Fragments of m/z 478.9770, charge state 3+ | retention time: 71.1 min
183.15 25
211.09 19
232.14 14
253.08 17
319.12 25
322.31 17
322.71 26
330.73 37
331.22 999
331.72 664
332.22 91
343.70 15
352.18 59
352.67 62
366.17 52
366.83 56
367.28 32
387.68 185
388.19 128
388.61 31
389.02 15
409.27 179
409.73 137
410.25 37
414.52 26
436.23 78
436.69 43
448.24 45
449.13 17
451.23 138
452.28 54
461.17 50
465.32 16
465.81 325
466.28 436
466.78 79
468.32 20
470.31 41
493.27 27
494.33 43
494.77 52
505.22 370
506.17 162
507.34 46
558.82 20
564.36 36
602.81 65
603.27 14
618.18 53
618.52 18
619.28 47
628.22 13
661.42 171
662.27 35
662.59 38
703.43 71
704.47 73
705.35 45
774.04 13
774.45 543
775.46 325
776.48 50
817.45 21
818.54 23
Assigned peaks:
451.23 → y1 +K[TMTpro]
564.36 → y2 +I
661.42 → y3 +P
331.22 → y3^2
366.83 → y4^2 +A
703.43 → b4
774.45 → b5 +A
387.68 → b5^2
505.22 → a2
452.28 → y1 M+1
662.27 → y3 M+1
775.46 → b5 M+1
Candidate: [TMTpro]-VELGAPIK[TMTpro]
Estimated probability: 99%
Modifications: a TMTpro tag on the N-terminus and a TMTpro tag on K8 | Monoisotopic mass: 1433.9103 Da | Mass error: -0.8 ppm | Backbone bonds with an ion: 4 of 7 | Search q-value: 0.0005 | Protein match: Large ribosomal subunit protein bL9 (rplI, A0A291QBQ0) | Residues: 115-122 | Organism: Streptomyces formicae | Order not shown by the fragments: V1-G4

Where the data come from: Organism of origin: Streptomyces formicae. Recorded for this sample: material: whole-cell biomass; medium: SFM agar; time: 5 days growth. Protease: trypsin. Instrument: Orbitrap Eclipse (fragmentation by CID). Fragment m/z values are accurate only to about 0.5.